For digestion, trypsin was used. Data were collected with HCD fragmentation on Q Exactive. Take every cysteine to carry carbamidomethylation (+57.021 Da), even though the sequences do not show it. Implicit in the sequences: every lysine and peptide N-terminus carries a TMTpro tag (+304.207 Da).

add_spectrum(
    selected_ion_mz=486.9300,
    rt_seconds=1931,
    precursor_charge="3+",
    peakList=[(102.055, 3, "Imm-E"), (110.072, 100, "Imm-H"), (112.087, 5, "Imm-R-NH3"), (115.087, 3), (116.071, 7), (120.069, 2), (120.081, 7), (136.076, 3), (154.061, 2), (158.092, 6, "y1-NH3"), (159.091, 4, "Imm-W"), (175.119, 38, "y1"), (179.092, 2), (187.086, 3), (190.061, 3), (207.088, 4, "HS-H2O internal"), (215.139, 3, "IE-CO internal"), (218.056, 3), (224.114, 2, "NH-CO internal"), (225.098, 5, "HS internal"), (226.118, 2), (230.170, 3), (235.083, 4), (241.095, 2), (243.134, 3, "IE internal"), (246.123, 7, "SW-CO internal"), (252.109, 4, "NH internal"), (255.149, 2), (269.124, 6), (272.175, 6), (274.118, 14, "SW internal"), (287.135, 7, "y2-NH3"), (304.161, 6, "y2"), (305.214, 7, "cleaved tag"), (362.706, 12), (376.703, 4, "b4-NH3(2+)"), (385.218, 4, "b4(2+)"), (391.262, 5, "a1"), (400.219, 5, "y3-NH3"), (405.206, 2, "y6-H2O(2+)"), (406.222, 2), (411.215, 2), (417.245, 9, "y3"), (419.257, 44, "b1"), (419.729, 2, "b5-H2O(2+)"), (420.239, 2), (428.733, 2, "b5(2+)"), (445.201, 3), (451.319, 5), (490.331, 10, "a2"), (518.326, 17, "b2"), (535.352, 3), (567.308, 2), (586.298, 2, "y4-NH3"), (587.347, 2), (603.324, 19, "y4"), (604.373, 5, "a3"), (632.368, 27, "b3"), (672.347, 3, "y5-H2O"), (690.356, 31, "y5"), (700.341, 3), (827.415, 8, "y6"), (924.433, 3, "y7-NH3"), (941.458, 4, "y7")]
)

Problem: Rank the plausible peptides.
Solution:
- NVNHSWIER (prob. 0.99)

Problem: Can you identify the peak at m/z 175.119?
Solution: m/z 175.119: y1, the last residue (R), charge 1+.

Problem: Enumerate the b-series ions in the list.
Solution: b1, b2, b3, b4 and b5.

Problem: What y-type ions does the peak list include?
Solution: y1, y2, y3, y4, y5, y6 and y7.

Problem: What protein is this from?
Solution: La-related protein 7 (LARP7, Q4G0J3), residues 135 to 143.